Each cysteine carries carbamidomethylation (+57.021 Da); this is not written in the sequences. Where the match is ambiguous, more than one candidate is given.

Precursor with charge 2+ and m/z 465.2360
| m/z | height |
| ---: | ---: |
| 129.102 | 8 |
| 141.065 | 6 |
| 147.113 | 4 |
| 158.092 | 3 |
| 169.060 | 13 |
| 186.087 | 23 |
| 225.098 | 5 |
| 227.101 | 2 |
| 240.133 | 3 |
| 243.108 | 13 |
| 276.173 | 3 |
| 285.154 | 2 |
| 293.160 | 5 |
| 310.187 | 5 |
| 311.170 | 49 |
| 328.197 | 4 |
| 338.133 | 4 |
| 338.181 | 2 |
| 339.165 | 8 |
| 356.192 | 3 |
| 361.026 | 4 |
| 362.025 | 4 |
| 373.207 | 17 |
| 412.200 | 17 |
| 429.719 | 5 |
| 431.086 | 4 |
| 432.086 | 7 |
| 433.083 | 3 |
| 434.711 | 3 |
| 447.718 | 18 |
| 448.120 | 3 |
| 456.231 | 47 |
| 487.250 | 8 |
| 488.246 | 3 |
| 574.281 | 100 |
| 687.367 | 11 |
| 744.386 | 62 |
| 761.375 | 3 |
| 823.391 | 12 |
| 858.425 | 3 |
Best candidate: ANGISNPEK - 99%
Modified residues: none
Chemical formula: C38H64N12O15
Monoisotopic mass: 928.4614 Da
Mass error: -4.3 ppm
Matched intensity: 69%
Bond coverage: 7 of 8
Explained peaks: 147.113 (y1); 373.207 (y3); 487.250 (y4); 574.281 (y5); 687.367 (y6); 744.386 (y7); 858.425 (y8); 429.719 (y8(2+)); 186.087 (b2); 243.108 (b3); 356.192 (b4); 129.102 (y1-H2O); 169.060 (b2-NH3); 225.098 (b3-H2O); 338.181 (b4-H2O); 339.165 (b4-NH3); 158.092 (a2); 328.197 (a4); 456.231 (precursor-H2O(2+)); 227.101 (int(PE)); 285.154 (int(NGI))

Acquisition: Source organism: Homo sapiens. Digest: trypsin. Fragmentation method: HCD.